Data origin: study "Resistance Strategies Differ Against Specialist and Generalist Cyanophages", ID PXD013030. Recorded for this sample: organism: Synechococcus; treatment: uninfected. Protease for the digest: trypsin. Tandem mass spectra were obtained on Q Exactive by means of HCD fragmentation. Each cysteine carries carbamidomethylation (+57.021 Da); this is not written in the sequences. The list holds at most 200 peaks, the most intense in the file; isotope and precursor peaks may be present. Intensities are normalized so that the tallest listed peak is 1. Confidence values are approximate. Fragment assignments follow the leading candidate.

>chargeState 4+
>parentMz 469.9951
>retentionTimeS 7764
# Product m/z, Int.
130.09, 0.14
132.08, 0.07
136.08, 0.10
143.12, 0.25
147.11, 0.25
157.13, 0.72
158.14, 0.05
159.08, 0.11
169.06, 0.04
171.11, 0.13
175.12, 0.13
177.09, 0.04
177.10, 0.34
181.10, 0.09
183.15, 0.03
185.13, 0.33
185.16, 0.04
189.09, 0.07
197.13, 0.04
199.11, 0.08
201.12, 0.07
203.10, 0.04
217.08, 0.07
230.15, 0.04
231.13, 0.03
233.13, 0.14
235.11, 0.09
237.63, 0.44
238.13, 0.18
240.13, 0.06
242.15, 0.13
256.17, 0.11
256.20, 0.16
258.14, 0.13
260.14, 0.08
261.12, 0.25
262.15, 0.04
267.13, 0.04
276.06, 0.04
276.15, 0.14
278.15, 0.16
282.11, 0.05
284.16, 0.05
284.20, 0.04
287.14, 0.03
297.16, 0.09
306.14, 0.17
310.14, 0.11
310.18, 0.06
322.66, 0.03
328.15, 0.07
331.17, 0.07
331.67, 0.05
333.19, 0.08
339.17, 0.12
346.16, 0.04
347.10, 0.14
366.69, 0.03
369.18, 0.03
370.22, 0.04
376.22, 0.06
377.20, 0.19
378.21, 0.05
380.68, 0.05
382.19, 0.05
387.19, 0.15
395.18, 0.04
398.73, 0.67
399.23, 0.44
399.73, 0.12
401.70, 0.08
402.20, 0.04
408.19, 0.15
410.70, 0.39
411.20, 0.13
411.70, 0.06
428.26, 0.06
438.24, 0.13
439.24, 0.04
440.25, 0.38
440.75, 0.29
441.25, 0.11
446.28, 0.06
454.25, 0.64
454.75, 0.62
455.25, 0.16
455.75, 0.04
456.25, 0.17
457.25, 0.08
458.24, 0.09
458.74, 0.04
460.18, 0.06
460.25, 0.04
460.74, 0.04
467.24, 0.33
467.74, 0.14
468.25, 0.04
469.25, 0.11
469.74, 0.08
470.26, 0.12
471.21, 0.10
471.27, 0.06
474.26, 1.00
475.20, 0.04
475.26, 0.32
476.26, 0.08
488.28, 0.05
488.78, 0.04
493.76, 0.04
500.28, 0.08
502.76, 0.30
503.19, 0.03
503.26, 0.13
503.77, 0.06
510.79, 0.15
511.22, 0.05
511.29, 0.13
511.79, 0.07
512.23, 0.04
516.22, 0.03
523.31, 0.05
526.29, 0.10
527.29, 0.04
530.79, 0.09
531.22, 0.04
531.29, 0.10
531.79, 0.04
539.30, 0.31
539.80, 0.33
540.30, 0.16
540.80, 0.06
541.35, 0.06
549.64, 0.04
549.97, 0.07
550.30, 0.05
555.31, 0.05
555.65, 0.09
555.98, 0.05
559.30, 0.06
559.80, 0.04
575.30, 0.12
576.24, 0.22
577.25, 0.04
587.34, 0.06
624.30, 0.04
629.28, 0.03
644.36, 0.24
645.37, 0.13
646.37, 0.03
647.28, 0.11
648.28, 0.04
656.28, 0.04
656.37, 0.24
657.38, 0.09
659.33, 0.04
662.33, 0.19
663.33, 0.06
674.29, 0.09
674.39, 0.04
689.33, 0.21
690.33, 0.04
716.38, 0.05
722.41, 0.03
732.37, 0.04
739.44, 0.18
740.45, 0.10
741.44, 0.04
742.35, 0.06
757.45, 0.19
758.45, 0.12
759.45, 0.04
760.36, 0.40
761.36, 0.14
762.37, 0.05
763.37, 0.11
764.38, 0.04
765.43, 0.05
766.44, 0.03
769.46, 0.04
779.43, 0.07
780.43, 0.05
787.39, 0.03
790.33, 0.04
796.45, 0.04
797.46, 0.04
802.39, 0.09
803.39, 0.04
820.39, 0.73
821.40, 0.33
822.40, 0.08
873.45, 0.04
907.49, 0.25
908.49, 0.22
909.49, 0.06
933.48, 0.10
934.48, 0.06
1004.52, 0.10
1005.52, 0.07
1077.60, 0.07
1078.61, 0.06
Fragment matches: 820.39 y8, 760.36 b7, 410.70 y8++, 467.24 y9++, 821.40 y8 isotope, 502.76 y10++, 147.11 y1, 576.24 b5, 689.33 b6, 662.33 y6, 347.10 int(CDA), 761.36 b7 isotope, 130.09 y1-NH3, 467.74 y9++ isotope, 411.20 y8++ isotope, 438.24 y4, 503.26 y10++ isotope, 242.15 int(AIG), 575.30 y5, 763.37 y7, 256.17 int(ALA), 1004.52 y10, 136.08 Imm-Y, 933.48 y9, 458.24 y9-H2O++, 802.39 y8-H2O, 822.40 y8 2nd isotope, 401.70 y8-H2O++, 1005.52 y10 isotope, 742.35 b7-H2O, 310.18 y2, 934.48 y9 isotope, 559.30 y11++, 460.18 int(CDAL), 503.77 y10++ 2nd isotope, 411.70 y8++ 2nd isotope, 663.33 y6 isotope, 382.19 y7++, 380.68 b7++, 762.37 b7 2nd isotope, 690.33 b6 isotope, 764.38 y7 isotope, 458.74 y9-H2O++ isotope, 803.39 y8-H2O isotope, 873.45 b8, 439.24 y4 isotope, 402.20 y8-H2O++ isotope, 732.37 a7, 559.80 y11++ isotope, 493.76 y10-H2O++, 475.20 int(KCDA), 230.15 b2, 468.25 y9++ 2nd isotope, 322.66 y6-H2O++
Rank 1: TKCDALAIAIGTSHGAYK (0.99)
Mass error: +0.0 ppm; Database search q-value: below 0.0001